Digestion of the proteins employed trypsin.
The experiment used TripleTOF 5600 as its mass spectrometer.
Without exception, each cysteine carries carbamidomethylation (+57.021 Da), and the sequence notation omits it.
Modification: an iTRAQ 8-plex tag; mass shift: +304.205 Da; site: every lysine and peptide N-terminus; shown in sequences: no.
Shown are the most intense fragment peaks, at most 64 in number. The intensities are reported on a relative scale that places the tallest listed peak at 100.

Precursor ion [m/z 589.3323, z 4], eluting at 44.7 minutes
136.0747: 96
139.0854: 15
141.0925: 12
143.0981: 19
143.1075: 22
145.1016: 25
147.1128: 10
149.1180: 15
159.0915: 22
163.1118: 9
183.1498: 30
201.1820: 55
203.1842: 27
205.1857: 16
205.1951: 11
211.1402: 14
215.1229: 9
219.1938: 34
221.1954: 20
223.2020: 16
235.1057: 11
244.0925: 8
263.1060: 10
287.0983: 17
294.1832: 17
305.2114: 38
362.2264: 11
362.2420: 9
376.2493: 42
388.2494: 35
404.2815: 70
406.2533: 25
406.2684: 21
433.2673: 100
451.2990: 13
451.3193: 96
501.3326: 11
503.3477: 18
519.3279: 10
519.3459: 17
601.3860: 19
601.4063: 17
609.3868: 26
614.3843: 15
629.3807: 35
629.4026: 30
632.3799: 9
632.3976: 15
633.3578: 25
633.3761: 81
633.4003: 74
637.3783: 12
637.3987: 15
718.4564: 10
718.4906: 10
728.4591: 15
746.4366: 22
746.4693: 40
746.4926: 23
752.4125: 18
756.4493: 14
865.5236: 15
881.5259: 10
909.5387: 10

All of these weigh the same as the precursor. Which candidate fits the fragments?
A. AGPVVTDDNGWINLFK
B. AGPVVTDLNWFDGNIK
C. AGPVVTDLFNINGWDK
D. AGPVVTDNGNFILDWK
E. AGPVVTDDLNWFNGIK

D, AGPVVTDNGNFILDWK.

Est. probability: 0.90
Not ruled out: TINLYPLTNYTFGTK	0.05
Fragment matches (first sequence):
  159.09 immonium W
  287.10 internal DNG
  305.21 cleaved tag
  376.25 b1
  433.27 b2
  451.32 y1
  629.40 b4
  637.40 y2
  728.46 b5
  752.41 y3
  865.52 y4